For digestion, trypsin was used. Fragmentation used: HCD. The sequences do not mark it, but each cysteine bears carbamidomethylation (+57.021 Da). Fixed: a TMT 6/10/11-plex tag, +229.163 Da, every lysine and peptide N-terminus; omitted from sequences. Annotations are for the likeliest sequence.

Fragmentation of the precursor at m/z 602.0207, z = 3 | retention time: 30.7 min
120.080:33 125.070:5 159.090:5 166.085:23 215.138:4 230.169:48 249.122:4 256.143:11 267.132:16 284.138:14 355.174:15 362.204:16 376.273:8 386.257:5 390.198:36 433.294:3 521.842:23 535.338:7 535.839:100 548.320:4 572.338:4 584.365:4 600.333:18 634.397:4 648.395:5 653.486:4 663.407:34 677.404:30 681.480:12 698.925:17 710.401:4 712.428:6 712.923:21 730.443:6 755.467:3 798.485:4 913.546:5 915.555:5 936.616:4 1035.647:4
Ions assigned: 166.085 [y1], 267.132 [y2], 390.198 [b1], 600.333 [b3], 535.839 [b5++], 584.365 [b6++], 677.404 [b7++], 712.923 [b8++], 249.122 [y2-H2O], 698.925 [y10-H2O++], 362.204 [a1], 572.338 [a3], 215.138 [int LT], 256.143 [int PW-CO], 284.138 [int PW], 355.174 [int PWA], 681.480 [int PLLK], 712.428 [int KPWA], 120.080 [immonium F], 159.090 [immonium W], 230.169 [cleaved tag]
Sequences that fit:
  CPLLKPWALTF - confident
Chemical formula: C82[13C]8H140N16[15N]2O18S | Calculated mass: 1803.0523 Da | Bond coverage: 8 of 10 | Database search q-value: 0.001 | Peptide ends: one end was not made by the enzyme | Order not shown by the fragments: P2-L3, L4-K5